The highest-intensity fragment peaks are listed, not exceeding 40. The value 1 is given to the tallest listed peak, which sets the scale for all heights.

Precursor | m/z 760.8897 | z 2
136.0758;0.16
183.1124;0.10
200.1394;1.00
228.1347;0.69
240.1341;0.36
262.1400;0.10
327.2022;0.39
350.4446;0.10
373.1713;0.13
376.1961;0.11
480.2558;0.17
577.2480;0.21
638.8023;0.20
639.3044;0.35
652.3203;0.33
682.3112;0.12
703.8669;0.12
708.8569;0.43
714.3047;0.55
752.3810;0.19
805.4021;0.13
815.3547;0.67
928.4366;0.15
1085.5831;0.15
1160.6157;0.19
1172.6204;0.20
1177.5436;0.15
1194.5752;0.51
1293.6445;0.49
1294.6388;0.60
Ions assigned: {"262.14": "y2 +KD", "577.25": "y5 +GEE", "714.30": "y6 +H", "815.35": "y7 +T", "928.44": "y8 +I", "1194.58": "y10 +H(ox)I", "1293.64": "y11 +V", "703.87": "y12++ +L", "228.13": "b2 +NL", "327.20": "b3 +V", "480.26": "b4 +H(ox)", "373.17": "y3-H2O", "1177.54": "y10-NH3", "200.14": "a2", "752.38": "precursor-NH3++", "1294.64": "y11 M+1"}
Match: NLVH(ox)IITHGEEKD - 90%
Modified residues: oxidation on H4
Theoretical neutral mass: 1519.7631 Da
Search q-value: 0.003
Neutral mass: 1519.765 Da
Stretches of unproven order: G9-E11, K12-D13

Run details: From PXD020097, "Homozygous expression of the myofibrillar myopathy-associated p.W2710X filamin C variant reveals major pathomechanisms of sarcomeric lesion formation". Source species: Mus musculus. Recorded for this sample: material: soleus muscle fiber sarcoplasm, laser-microdissected; extract: tryptic digest. Proteolysis: trypsin. The instrument was Q Exactive.